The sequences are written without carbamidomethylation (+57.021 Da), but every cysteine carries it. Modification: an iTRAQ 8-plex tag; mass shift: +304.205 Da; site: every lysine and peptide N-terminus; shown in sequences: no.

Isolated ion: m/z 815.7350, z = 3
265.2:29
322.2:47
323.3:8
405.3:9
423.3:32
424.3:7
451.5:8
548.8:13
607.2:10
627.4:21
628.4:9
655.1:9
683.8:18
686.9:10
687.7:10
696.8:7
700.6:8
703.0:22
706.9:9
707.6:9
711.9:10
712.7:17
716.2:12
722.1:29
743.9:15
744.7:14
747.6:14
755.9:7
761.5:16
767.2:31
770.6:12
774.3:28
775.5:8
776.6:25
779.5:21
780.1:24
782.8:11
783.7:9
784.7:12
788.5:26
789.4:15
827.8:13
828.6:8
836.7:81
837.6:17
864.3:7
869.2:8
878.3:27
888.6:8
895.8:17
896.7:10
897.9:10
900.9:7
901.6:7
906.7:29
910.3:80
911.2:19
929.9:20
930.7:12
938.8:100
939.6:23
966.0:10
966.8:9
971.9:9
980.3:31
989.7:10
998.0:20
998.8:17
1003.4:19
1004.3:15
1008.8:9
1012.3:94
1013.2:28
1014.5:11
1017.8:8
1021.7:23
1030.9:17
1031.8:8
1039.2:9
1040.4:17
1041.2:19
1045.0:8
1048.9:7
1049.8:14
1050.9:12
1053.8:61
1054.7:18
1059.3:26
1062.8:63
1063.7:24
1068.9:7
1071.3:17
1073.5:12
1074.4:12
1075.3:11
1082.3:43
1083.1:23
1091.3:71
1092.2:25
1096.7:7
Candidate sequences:
1. TKEEM[+15.9949]ENANFGFT[-18.0106]GYT | tentative
2. TKEEM[+15.9949]ENANFGFTGYT[-18.0106] | speculative
Same sequence; the site is what is uncertain.
Labelled peaks for the leading candidate:
  938.8 b11 2+
  1012.3 b12 2+
  836.7 b9 2+
  910.3 b10 2+
  1053.8 b13 2+
  1082.3 b14 2+
  423.3 y4
  774.3 y7
  779.5 b8 2+
  627.4 y6
  743.9 b7 2+
  1073.5 y10
  686.9 b6 2+
  628.4 y6 isotope
  424.3 y4 isotope
  900.9 b10-H2O 2+
  1096.7 b4

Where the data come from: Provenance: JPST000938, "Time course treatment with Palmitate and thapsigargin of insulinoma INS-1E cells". Material from Rattus rattus was analysed. Sample details: material: INS-1E insulinoma cells; strain: INS-1E. Digestion enzyme: trypsin. Instrument and fragmentation method: LTQ Orbitrap Velos, CID. Fragment m/z values are accurate only to about 0.5.